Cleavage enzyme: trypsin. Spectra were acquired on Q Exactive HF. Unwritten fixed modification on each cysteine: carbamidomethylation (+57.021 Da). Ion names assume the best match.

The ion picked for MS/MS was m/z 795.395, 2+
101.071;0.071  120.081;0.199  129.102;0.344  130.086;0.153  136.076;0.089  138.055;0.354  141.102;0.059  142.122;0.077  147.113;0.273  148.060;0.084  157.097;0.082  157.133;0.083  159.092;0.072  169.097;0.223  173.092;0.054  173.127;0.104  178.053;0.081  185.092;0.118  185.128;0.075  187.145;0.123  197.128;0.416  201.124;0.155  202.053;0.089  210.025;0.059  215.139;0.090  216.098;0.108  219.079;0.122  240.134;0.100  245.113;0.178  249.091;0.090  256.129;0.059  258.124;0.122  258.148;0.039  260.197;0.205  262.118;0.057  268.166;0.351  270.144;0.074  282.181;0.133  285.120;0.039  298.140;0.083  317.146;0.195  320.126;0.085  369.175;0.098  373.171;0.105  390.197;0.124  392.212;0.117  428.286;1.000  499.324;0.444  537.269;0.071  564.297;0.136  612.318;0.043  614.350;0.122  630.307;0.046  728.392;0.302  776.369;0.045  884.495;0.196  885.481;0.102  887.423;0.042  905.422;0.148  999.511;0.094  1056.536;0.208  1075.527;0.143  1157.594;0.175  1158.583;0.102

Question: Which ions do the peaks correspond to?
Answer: y1 +K (147.113); y2 +L (260.197); y4 +PA (428.286); y5 +A (499.324); y6 +D (614.350); y7 +N (728.392); y10 +DGV (999.511); y11 +G (1056.536); b2 +IT (215.139); y1-18 (129.102); y1-17 (130.086); b2-18 (197.128); b3-18 (268.166); a2 (187.145); internal AP-28 (141.102); internal GV (157.097); internal AL-28 (157.133); internal AP (169.097); internal TA (173.092); internal AL (185.128); internal AM[+15.9949] (219.079); internal APA (240.134); internal M[+15.9949]T (249.091); internal PAL (282.181); internal TAM[+15.9949] (320.126)

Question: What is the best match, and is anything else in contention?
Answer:
  ITAM[+15.9949]TGDGVNDAPALK: 0.99

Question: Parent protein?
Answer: Sarcoplasmic/endoplasmic reticulum calcium ATPase 1 (Atp2a1, Q8R429), residues 697 to 712 (shared; other genes: 2).

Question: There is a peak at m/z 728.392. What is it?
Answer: That's y7 at m/z 728.392, in other words the last 7 residues (NDAPALK), charge 1+.

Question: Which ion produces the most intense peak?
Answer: m/z 428.286 is labelled y4, which refers to the last 4 residues (PALK), charge 1+.